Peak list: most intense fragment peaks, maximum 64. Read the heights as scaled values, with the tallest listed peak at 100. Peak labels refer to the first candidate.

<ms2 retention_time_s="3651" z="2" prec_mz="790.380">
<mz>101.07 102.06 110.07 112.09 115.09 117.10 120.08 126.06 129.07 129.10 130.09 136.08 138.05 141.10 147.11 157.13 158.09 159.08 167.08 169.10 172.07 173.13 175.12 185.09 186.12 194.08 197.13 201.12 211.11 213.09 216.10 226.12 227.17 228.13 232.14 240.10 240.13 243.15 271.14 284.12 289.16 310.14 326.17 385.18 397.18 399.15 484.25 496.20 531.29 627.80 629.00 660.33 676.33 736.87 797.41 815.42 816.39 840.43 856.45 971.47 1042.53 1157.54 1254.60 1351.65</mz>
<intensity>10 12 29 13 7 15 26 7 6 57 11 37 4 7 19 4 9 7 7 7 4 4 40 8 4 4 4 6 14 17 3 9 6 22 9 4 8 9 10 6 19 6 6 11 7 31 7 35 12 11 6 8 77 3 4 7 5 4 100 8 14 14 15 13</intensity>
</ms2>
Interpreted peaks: 856.45 (y7), 676.33 (y12(2+)), 175.12 (y1), 496.20 (int. PPDAD), 399.15 (int. PDAD), 228.13 (b2), 289.16 (y2), 213.09 (int. PD), 1254.60 (y11), 1042.53 (y9), 211.11 (b2-NH3), 1157.54 (y10), 112.09 (imm. R-NH3), 1351.65 (y12), 102.06 (imm. E), 531.29 (y4), 627.80 (y11(2+)), 101.07 (imm. Q), 158.09 (y1-NH3), 226.12 (int. QP), 660.33 (y5), 971.47 (y8), 185.09 (int. PD-CO), 310.14 (int. PPD), 326.17 (int. PVE), 284.12 (int. PDA), 197.13 (int. PV)
Hits:
1. VQPPDADPVEIENR via the M+1 peak - 65%
2. VQ(+0.98)PPDADPVEIENR - 25%
A deamidated peptide is hard to tell from a heavier isotope of the unmodified one.
Protein's organism: Homo sapiens
Precursor neutral mass: 1578.745 Da (M+1 peak)

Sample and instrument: Source species: Homo sapiens. Conditions of this sample: material: peripheral blood mononuclear cells; treatment: untreated control; extract: cytoplasmic proteins; method: LC-MS/MS, Q Exactive. Enzyme used for proteolysis: trypsin. Fragmentation was carried out by HCD.